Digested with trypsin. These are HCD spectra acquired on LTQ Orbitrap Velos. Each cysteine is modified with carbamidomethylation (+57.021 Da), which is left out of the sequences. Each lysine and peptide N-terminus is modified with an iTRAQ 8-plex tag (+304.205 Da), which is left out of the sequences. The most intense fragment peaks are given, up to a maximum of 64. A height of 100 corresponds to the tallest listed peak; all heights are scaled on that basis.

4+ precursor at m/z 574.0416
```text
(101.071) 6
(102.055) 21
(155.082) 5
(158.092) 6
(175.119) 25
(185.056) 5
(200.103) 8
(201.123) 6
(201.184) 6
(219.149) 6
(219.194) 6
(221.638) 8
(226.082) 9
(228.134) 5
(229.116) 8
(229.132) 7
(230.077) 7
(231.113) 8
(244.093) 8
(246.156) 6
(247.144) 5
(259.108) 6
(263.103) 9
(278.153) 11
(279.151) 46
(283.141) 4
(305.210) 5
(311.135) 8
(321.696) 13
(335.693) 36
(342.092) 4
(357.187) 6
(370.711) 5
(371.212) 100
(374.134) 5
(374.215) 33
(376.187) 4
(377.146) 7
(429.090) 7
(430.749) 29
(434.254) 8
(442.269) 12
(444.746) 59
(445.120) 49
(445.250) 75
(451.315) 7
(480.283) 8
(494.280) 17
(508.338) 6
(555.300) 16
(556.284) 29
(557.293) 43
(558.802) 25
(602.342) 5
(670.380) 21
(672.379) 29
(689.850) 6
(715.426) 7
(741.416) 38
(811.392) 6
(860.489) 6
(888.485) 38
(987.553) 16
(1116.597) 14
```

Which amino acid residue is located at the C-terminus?
It is arginine (R).

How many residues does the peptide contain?
Peptide length = 18 residues.

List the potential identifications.
HDIAFVEFDNEVQAGAAR
Estimated confidence: 0.99
Alternative assignments: none

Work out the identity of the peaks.
175.119 y1; 246.156 y2; 374.215 y4; 445.250 y5; 672.379 y7; 442.269 b1; 221.638 b1^2; 557.293 b2; 279.151 b2^2; 670.380 b3; 335.693 b3^2; 741.416 b4; 371.212 b4^2; 888.485 b5; 444.746 b5^2; 987.553 b6; 494.280 b6^2; 1116.597 b7; 558.802 b7^2; 689.850 b9^2; 811.392 b11^2; 158.092 y1-NH3; 229.132 y2-NH3; 357.187 y4-NH3; 556.284 y6-NH3; 860.489 a5; 200.103 int QA; 201.123 int DI-CO; 219.149 int FV-CO; 226.082 int NE-H2O; 228.134 int VQ; 229.116 int DI; 230.077 int DN; 244.093 int NE; 247.144 int FV; 263.103 int FD; 376.187 int FVE; 377.146 int FDN; 101.071 imm Q; 102.055 imm E; 305.210 tag ion

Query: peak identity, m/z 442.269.
The peak at m/z 442.269 is assigned to b1, which represents the first residue (H), charge 1+.